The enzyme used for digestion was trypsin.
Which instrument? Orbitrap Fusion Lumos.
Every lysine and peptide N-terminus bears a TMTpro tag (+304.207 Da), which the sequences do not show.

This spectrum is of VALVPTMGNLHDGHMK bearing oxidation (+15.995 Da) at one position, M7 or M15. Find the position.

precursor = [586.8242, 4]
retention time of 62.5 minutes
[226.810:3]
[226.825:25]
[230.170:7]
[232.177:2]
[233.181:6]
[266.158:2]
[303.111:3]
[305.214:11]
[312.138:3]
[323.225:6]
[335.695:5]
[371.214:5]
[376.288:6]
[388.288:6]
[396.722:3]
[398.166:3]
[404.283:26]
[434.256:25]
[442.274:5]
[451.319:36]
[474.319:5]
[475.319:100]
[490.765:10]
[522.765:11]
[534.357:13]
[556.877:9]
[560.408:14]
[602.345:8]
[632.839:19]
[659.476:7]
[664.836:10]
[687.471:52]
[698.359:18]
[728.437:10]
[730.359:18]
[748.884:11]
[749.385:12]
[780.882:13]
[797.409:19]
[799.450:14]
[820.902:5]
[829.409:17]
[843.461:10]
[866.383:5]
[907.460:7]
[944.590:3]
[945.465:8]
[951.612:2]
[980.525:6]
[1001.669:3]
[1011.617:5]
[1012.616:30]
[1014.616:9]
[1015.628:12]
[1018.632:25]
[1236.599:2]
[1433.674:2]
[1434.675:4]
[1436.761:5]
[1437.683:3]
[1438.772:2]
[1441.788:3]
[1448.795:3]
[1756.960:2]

Fits M15, not M7: y6(2+) at 522.765, y9(2+) at 664.836 and y5 at 907.460. The modification is placed on M15, which gives VALVPTMGNLHDGHM(+15.99)K.

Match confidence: secure, 99%
Annotation:
303.111	internal MGN
305.214	cleaved tag
376.288	a1
396.722	y4(2+)
404.283	b1
451.319	y1
475.319	b2
490.765	y6-CH4SO(2+)
522.765	y6(2+)
534.357	y2-CH4SO
560.408	a3
632.839	y9-CH4SO(2+)
659.476	a4
664.836	y9(2+)
687.471	b4
698.359	y10-CH4SO(2+)
728.437	y4-CH4SO
730.359	y10(2+)
748.884	y11-CH4SO(2+)
749.385	y11-CH4SO(2+) M+1
780.882	y11(2+)
797.409	y12-CH4SO(2+)
820.902	y12-NH3(2+)
829.409	y12(2+)
843.461	y5-CH4SO
907.460	y5
980.525	y6-CH4SO